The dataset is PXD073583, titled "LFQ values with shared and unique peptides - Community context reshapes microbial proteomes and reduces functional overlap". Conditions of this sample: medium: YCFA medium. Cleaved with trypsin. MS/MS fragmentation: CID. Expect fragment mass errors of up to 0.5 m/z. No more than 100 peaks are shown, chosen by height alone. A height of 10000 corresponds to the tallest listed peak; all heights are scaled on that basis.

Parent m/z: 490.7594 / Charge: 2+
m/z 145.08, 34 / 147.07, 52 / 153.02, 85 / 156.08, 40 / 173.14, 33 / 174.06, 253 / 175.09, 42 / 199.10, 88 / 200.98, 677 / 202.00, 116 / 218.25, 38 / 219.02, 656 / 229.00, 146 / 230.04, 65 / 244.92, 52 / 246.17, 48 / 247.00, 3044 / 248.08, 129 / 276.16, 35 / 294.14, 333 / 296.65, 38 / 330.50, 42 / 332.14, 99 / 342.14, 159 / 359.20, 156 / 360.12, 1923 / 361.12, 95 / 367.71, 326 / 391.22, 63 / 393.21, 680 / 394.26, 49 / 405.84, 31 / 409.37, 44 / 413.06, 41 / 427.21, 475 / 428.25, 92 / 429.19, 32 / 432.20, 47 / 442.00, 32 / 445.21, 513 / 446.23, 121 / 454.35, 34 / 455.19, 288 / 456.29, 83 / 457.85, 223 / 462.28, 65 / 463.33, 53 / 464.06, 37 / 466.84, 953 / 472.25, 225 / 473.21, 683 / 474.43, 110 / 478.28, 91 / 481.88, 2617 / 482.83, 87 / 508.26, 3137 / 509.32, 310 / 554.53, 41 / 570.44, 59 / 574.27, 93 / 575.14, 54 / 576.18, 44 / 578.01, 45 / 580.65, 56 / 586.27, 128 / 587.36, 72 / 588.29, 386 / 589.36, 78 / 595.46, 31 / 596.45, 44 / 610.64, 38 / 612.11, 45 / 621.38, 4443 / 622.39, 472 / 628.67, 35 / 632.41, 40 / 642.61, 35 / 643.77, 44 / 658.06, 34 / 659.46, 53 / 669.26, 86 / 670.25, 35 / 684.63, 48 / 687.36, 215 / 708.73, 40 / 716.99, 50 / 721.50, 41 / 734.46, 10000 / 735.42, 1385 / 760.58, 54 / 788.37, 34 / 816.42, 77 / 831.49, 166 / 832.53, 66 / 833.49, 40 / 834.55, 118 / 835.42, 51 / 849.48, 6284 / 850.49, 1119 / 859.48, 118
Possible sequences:
  MDLIDVFK (99%)
Molecular formula: C45H73N9O13S
Calculated mass: 979.5049 Da
Mass error: -0.6 ppm
Organism: Butyrivibrio fibrisolvens
Measured neutral mass: 979.504 Da
Fragment ions:
219.02,a2
247.00,b2
294.14,y2
360.12,b3
361.12,b3 13C
367.71,y6^2+
393.21,y3
394.26,y3 13C
445.21,a4
455.19,b4-18
456.29,b4-18 13C
473.21,b4
481.88,prec-18^2+
508.26,y4
509.32,y4 13C
588.29,b5
589.36,b5 13C
621.38,y5
622.39,y5 13C
687.36,b6
734.46,y6
735.42,y6 13C
849.48,y7
850.49,y7 13C